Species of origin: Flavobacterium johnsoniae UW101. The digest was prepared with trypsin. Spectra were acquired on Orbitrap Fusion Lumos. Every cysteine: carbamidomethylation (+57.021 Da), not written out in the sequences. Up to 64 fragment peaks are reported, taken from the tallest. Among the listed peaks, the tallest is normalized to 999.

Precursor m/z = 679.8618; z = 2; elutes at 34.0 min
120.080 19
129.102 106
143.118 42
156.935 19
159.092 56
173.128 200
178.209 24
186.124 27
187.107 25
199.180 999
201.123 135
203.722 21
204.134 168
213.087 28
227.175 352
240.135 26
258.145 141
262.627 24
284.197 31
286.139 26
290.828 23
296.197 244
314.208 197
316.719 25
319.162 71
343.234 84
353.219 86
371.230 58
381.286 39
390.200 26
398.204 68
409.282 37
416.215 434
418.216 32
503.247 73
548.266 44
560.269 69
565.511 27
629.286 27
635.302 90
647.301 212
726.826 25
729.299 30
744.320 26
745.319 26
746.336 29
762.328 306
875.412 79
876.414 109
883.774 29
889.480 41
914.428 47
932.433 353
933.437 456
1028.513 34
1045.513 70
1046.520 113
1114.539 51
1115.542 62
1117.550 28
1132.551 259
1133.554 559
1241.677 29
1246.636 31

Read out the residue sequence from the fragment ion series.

The 2+ precursor ion, m/z 679.8618, has neutral mass 1357.709 Da.

y ions, from the C-terminus, starting at water plus a proton (19.018):
y2 204.134: +185.116 = a gap that fits G + K (order open)
y3 319.162: +115.028 = D
y4 416.215: +97.053 = P
y5 503.247: +87.032 = S
y6 560.269: +57.022 = G
y7 647.301: +87.032 = S
y8 762.328: +115.027 = D
y9 875.412: +113.084 = L/I
y10 932.433: +57.021 = G
y11 1045.513: +113.080 = L/I
y12 1132.551: +87.038 = S
Step from the last y ion to MH+: 226.17 = a gap consistent with L/I + L/I

Start at 1.007 (a proton) and follow the b series from the N-terminus:
b2 227.175: +226.168 = a gap consistent with L/I + L/I
b3 314.208: +87.033 = S

Together the steps give <gap 226.168>SLGLDSGSPD<gap 185.116>, with each open stretch written as its mass. L is written for L/I.

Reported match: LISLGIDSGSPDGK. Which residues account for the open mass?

LI weighs 226.168, for the gap of 226.168.
GK weighs 185.116, for the gap of 185.116.
The peptide's calculated mass is 1357.709 Da.

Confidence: 99%
Identified fragments: 129.102 y1-H2O; 173.128 int(IS-CO); 186.124 y2-H2O; 187.107 y2-NH3; 199.180 a2; 201.123 int(IS); 204.134 y2; 213.087 int(PD); 227.175 b2; 240.135 int(SLG-H2O); 258.145 int(SLG); 284.197 int(LGI); 286.139 int(GID); 296.197 b3-H2O; 314.208 b3; 319.162 y3; 371.230 int(ISLG); 398.204 y4-H2O; 409.282 b4-H2O; 416.215 y4; 503.247 y5; 560.269 y6; 629.286 y7-H2O; 647.301 y7; 744.320 y8-H2O; 762.328 y8; 875.412 y9; 914.428 y10-H2O; 932.433 y10; 1045.513 y11; 1114.539 y12-H2O; 1115.542 y12-H2O isotope; 1132.551 y12